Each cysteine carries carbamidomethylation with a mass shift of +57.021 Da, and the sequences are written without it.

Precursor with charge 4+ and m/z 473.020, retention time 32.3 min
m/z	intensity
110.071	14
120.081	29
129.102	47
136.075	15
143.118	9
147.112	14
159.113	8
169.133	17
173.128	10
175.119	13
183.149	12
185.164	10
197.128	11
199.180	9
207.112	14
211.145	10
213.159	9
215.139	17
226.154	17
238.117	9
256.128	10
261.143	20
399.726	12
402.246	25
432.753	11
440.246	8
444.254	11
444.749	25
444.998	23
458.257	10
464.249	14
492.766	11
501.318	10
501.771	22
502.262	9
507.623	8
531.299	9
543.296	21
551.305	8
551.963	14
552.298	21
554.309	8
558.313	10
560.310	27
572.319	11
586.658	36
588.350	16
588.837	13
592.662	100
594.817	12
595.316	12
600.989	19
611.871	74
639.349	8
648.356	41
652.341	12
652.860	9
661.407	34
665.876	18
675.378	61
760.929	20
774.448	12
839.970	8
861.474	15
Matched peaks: {"175.119": "y(1) +R", "402.246": "y(3) +NL", "501.318": "y(4) +V", "588.350": "y(5) +S", "675.378": "y(6) +S", "774.448": "y(7) +V", "861.474": "y(8) +S", "543.296": "y(10)++ +SH", "648.356": "y(12)++ +PI", "760.929": "y(14)++ +PK", "507.623": "y(14)+++", "531.299": "y(15)+++ +A", "839.970": "y(16)++ +S", "560.310": "y(16)+++", "592.662": "y(17)+++ +P", "444.749": "y(17)++++", "211.145": "b(2) +LP", "558.313": "b(11)++", "572.319": "b(17)+++", "639.349": "y(12)-H2O++", "183.149": "a(2)", "238.117": "internal-PSA-H2O", "256.128": "internal-PSA", "110.071": "imm. H", "444.998": "y(17)++++ isotope"}
Sequence: LPSAPKPISHSVSSVNLR
Assignment confidence: 0.99
Mods: none; Bonds covered: 13 of 17; Precursor neutral mass: 1888.051 Da; Residues whose order the peaks leave open: P5-K6, P7-I8, S9-H10, N16-L17

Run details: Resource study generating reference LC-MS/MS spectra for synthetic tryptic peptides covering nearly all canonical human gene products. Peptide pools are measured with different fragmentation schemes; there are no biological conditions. Recorded for this sample: run type: standard. Peptides were fragmented with HCD. Sample: chemically synthesised peptides.